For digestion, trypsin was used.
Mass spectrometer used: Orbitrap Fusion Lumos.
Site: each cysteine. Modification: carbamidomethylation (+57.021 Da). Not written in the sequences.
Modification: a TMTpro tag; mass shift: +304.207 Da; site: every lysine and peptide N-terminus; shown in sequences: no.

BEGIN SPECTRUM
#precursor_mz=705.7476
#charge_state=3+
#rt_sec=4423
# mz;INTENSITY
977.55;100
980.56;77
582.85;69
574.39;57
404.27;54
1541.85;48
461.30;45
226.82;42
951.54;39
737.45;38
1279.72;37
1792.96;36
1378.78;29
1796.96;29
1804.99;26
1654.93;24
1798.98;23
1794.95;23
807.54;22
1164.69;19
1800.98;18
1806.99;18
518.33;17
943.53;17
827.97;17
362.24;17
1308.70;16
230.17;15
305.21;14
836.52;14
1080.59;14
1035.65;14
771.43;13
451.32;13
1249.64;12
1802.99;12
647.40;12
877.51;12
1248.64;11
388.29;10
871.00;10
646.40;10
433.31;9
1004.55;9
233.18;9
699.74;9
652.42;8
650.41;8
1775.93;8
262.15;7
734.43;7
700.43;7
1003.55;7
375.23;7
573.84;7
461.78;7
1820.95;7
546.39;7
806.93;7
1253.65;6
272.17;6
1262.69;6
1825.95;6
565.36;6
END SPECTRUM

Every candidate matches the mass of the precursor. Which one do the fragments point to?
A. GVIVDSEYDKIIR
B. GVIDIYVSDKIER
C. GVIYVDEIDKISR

GVIYVDEIDKISR, labeled C. Matched b and y ion counts: 9 for A, 8 for B and 25 for C.

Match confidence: 0.99
Annotation:
262.15,y2
305.21,cleaved tag
362.24,b1
375.23,y3
404.27,y4++
433.31,a2
461.30,b2
461.78,y5++
518.33,y6++
546.39,a3
573.84,y7-H2O++
574.39,b3
582.85,y7++
699.74,parent-H2O+++
737.45,b4
771.43,y10++
807.54,y4
827.97,y11++
836.52,b5
871.00,b10++
877.51,y12++
951.54,b6
1035.65,y6
1080.59,b7
1164.69,y7
1262.69,y8-NH3
1279.72,y8
1308.70,b9
1378.78,y9
1541.85,y10
1654.93,y11